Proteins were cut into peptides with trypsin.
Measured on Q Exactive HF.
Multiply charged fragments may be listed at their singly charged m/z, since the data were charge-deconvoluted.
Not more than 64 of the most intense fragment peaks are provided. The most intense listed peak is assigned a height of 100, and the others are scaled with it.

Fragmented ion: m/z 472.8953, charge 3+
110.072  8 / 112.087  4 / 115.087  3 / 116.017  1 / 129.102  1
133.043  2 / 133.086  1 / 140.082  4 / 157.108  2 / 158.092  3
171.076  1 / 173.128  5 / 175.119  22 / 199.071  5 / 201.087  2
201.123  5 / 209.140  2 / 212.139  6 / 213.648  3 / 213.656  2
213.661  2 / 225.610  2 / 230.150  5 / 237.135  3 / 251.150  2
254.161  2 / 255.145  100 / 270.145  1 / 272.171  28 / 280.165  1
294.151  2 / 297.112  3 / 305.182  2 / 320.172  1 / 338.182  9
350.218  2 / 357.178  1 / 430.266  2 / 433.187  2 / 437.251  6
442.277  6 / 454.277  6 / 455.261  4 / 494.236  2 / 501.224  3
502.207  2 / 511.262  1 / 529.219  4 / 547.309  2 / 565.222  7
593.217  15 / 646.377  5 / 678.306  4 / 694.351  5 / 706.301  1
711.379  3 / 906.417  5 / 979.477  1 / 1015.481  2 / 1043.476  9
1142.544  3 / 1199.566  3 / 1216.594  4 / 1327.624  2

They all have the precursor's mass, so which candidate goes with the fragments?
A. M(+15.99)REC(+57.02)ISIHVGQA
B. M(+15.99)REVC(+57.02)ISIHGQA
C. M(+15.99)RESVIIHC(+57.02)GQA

A. Matched b and y ions by option: 11 for A, 4 for B and 4 for C.

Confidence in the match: confident
Interpreted peaks:
593.217: b4
1043.476: b8
110.072: immonium H
565.222: a4
694.351: y7-NH3
906.417: b7
678.306: a5
529.219: b4-CH4SO
112.087: immonium R-NH3
1199.566: b10
297.112: b4++
711.379: y7
1142.544: b9
433.187: b3
1327.624: b11
133.043: immonium C(cam)
494.236: y5-NH3
201.087: y2-NH3
1015.481: a8
511.262: y5
979.477: b8-CH4SO
706.301: b5
357.178: y4-NH3